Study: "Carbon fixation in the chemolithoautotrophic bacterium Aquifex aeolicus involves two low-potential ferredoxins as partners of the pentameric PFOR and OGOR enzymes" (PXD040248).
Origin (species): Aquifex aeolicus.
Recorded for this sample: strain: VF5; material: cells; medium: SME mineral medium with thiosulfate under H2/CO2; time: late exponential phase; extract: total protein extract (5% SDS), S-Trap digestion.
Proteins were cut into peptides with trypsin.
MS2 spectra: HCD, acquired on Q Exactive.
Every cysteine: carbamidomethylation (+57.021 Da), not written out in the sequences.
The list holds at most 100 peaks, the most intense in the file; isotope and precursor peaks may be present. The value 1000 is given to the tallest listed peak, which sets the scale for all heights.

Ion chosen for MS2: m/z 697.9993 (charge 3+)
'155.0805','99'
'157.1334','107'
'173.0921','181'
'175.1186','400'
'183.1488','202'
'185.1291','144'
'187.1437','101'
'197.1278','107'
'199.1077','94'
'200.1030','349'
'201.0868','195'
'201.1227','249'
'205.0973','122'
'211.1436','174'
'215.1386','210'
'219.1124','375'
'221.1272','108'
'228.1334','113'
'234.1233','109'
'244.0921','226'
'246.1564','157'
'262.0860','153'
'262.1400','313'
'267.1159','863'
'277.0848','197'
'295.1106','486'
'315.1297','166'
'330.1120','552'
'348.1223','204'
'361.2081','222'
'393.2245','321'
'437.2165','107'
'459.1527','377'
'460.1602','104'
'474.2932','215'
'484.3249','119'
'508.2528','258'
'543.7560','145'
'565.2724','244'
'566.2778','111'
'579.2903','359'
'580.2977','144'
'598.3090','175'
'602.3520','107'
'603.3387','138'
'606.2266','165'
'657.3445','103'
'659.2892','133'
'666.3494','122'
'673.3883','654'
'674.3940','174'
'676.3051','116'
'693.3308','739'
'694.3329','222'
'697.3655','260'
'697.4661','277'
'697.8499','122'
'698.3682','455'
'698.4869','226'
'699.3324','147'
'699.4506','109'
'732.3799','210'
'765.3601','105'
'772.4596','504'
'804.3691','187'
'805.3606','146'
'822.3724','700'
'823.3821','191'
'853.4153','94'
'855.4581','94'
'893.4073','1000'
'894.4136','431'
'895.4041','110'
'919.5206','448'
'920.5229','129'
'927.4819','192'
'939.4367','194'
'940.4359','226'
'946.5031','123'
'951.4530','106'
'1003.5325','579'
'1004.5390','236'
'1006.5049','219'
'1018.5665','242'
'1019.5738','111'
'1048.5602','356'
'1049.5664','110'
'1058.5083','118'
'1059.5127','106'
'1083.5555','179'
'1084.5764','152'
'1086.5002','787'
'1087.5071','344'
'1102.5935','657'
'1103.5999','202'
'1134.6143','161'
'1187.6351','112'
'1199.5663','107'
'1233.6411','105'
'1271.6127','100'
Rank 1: GADAIHPGYGFLAENADFAR - confident
Molecular formula: C94H134N26O29 | Cleavages seen: 13 of 19 | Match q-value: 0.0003 | Protein match: Biotin carboxylase (accC2, O67449) | Location: 73-92 | Precursor neutral mass: 2090.976 Da | Termini: one end was not made by the enzyme
Peaks accounted for: 175.12 -> y1 | 244.09 -> b3 | 246.16 -> y2 | 315.13 -> b4 | 393.22 -> y3 | 437.22 -> internal DAIH | 508.25 -> y4 | 543.76 -> b11^2+ | 565.27 -> b6 | 566.28 -> b6 13C | 579.29 -> y5 | 580.30 -> y5 13C | 676.31 -> y6-17 | 693.33 -> y6 | 694.33 -> y6 13C | 804.37 -> y7-18 | 822.37 -> y7 | 823.38 -> y7 13C | 893.41 -> y8 | 894.41 -> y8 13C | 939.44 -> b10 | 940.44 -> b10 13C | 1006.50 -> y9 | 1058.51 -> a11 | 1059.51 -> a11 13C | 1086.50 -> b11 | 1087.51 -> b11 13C | 1199.57 -> b12